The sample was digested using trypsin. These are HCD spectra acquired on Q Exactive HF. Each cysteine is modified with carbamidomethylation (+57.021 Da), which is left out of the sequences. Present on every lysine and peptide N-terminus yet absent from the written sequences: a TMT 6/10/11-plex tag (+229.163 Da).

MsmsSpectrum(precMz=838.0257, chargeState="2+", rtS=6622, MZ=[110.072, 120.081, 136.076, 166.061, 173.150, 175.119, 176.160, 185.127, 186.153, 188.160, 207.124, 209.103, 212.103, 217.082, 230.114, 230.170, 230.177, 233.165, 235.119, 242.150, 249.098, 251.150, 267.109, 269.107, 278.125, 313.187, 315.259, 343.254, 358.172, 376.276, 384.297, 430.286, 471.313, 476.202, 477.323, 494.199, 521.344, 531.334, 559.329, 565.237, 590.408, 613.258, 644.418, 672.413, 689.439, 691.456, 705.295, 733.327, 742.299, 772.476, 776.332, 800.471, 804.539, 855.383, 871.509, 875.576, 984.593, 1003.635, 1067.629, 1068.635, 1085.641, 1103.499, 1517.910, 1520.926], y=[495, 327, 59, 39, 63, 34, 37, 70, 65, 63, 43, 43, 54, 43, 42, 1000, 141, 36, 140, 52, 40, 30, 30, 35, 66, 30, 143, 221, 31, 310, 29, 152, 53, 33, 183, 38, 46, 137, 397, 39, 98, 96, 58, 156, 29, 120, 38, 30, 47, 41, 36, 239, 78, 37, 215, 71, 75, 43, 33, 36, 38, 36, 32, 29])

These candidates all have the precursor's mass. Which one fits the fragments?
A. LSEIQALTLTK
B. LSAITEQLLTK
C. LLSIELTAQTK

A (LSEIQALTLTK). Matched b and y ions stand at 15 for A, 7 for B and 3 for C.

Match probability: 99%
Annotated peaks: 185.127 [int. AL] | 217.082 [int. SE] | 230.170 [cleaved tag] | 242.150 [int. IQ] | 313.187 [int. IQA] | 315.259 [a(1)] | 343.254 [b(1)] | 376.276 [y(1)] | 430.286 [b(2)] | 477.323 [y(2)] | 531.334 [a(3)] | 559.329 [b(3)] | 590.408 [y(3)] | 644.418 [a(4)] | 672.413 [b(4)] | 691.456 [y(4)] | 772.476 [a(5)] | 800.471 [b(5)] | 804.539 [y(5)] | 871.509 [b(6)] | 875.576 [y(6)] | 984.593 [b(7)] | 1003.635 [y(7)] | 1067.629 [b(8)-H2O] | 1068.635 [b(8)-H2O isotope] | 1085.641 [b(8)]